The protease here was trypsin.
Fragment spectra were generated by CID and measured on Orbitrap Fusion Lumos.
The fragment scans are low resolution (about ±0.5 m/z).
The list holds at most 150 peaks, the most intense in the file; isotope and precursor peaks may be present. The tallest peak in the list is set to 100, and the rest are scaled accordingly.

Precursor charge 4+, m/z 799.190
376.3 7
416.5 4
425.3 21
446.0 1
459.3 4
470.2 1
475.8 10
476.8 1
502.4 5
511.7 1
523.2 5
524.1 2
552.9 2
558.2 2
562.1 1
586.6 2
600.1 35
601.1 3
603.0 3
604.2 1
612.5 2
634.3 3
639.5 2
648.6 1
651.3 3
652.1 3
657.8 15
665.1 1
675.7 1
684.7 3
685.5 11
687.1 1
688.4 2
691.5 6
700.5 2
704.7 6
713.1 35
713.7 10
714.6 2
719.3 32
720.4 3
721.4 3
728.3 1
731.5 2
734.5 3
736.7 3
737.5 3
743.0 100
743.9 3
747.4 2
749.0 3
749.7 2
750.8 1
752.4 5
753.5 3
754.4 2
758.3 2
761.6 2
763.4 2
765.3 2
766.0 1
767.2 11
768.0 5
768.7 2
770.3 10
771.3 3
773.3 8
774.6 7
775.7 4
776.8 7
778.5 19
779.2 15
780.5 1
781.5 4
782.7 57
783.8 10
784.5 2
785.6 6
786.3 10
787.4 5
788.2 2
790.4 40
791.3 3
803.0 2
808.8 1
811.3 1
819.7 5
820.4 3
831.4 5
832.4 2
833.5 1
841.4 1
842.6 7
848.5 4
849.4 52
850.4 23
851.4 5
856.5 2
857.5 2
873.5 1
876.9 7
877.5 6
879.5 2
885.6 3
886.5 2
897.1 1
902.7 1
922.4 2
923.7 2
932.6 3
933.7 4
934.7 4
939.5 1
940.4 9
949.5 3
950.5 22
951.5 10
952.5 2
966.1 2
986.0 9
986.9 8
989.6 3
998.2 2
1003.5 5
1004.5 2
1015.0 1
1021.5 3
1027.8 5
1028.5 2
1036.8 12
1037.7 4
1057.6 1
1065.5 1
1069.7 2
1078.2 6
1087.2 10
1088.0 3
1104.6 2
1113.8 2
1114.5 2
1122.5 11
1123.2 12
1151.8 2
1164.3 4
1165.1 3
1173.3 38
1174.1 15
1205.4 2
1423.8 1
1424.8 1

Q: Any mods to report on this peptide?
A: Yes (a TMT 6/10/11-plex tag on the N-terminus, a TMT 6/10/11-plex tag on K7, oxidation on M22 and a TMT 6/10/11-plex tag on K23).

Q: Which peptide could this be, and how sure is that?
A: (tmt)-DLLNGVK(tmt)PQDVDFATTATPTQM(ox)K(tmt)
Match confidence: 99%
Not ruled out: -

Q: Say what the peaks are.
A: 376.3 [y1], 425.3 [y5²⁺], 475.8 [y6²⁺], 523.2 [y2], 524.1 [y2 M+1], 600.1 [b7²⁺], 651.3 [y3], 685.5 [b4], 752.4 [y4], 753.5 [y4 M+1], 779.2 [y12²⁺ or y17-H2O³⁺], 849.4 [y5], 850.4 [y5 M+1], 950.5 [y6 or b13²⁺], 986.0 [b14²⁺], 1003.5 [y7-H2O], 1004.5 [y7-H2O M+1], 1021.5 [y7], 1036.8 [b15²⁺], 1087.2 [b16²⁺], 1122.5 [y8], 1173.3 [b18²⁺]

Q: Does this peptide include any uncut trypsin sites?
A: The peptide contains none.

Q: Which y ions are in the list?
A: y1, y2, y3, y4, y5, y6, y7 and y8.